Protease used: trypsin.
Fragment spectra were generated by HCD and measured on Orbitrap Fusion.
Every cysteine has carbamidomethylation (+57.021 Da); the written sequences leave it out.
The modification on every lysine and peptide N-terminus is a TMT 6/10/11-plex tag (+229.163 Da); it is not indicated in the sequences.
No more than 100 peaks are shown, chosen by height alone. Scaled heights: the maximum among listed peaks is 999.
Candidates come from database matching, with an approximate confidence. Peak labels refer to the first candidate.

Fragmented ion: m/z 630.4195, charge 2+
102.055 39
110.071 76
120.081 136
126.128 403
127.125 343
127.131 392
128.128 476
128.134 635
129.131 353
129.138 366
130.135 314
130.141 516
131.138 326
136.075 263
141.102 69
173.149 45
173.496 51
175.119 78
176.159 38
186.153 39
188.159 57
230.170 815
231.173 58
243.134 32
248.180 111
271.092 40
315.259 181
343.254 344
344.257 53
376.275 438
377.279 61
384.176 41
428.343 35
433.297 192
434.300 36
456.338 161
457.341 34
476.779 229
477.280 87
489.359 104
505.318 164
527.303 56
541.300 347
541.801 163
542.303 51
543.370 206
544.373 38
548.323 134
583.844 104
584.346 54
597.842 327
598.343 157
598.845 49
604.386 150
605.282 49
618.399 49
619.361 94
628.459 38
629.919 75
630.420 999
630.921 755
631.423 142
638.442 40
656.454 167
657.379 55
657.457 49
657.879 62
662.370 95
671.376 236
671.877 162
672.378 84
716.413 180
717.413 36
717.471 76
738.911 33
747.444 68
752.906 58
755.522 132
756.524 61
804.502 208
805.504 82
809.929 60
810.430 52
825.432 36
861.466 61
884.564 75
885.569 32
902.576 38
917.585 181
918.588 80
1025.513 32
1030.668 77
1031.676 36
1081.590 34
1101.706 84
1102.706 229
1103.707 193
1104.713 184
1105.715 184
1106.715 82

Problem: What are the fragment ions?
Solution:
| m/z | ion |
|---|---|
| 376.275 | y1 +K |
| 505.318 | y2 +E |
| 604.386 | y3 +V |
| 717.471 | y4 +L |
| 804.502 | y5 +S |
| 917.585 | y6 +L |
| 343.254 | b1 +L |
| 456.338 | b2 +L |
| 543.370 | b3 +S |
| 656.454 | b4 +L |
| 755.522 | b5 +V |
| 884.564 | b6 +E |
| 638.442 | b4-H2O |
| 315.259 | a1 |
| 428.343 | a2 |
| 628.459 | a4 |
| 630.420 | parent 2+ |
| 102.055 | Imm-E |
| 230.170 | intact tag |
| 126.128 | reporter |
| 127.125 | reporter |
| 127.131 | reporter |
| 128.128 | reporter |
| 128.134 | reporter |
| 129.131 | reporter |
| 129.138 | reporter |
| 130.135 | reporter |
| 130.141 | reporter |
| 131.138 | reporter |
| 231.173 | intact tag isotope |
| 344.257 | b1 isotope |
| 377.279 | y1 isotope |
| 457.341 | b2 isotope |
| 544.373 | b3 isotope |
| 630.921 | parent 2+ isotope |
| 631.423 | parent 2+ 2nd isotope |
| 657.457 | b4 isotope |
| 756.524 | b5 isotope |
| 805.504 | y5 isotope |
| 885.569 | b6 isotope |
| 918.588 | y6 isotope |

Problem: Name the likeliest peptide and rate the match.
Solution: LLSLVEK (prob. 0.99)

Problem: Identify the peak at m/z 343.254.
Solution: At m/z 343.254: b1, corresponding to the first residue (L), charge 1+.

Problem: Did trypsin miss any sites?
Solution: No, none.